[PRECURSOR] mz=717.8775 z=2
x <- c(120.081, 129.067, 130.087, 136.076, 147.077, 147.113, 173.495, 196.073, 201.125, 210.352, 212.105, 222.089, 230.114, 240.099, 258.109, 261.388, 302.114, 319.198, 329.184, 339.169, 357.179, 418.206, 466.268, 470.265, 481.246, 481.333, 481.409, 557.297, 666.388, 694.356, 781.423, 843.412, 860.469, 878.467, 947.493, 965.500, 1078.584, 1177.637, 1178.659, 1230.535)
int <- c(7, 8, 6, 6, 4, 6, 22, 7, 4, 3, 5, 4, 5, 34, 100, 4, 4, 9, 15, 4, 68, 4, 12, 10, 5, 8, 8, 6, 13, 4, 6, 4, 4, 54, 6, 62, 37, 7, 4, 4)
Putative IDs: {"[Formyl]-TQVLSPDSLFTAK": "90%"}
Mods: formylation on the N-terminus; Elemental formula: C64H103N15O22; Calculated monoisotopic mass: 1433.7402 Da; Error: +0.2 ppm; Explained intensity: 81%; Source protein: Afadin (AFDN, P55196); Neutral mass: 1433.740 Da; Order taken from the database: T1-Q2, S8-L9, T11-A12
What each peak is: 258.109 is b2, 357.179 is b3, 965.500 is y9, 878.467 is y8, 1078.584 is y10, 240.099 is b2-H2O, 329.184 is a3, 666.388 is y6, 466.268 is y4, 470.265 is b4, 319.198 is y3, 120.081 is F immonium, 1177.637 is y11, 130.087 is y1-NH3, 147.113 is y1, 557.297 is b5, 781.423 is y7, 947.493 is y9-H2O, 230.114 is a2, 339.169 is b3-H2O, 860.469 is y8-H2O, 201.125 is y2-NH3

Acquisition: The sample is from Homo sapiens. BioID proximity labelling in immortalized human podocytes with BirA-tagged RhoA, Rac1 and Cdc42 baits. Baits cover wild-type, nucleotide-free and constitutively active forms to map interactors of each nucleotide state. Recorded for this sample: material: immortalized podocytes, streptavidin pulldown; treatment: BioID bait Rac1; genotype: wild type. Digested with trypsin. MS instrument: Orbitrap Fusion.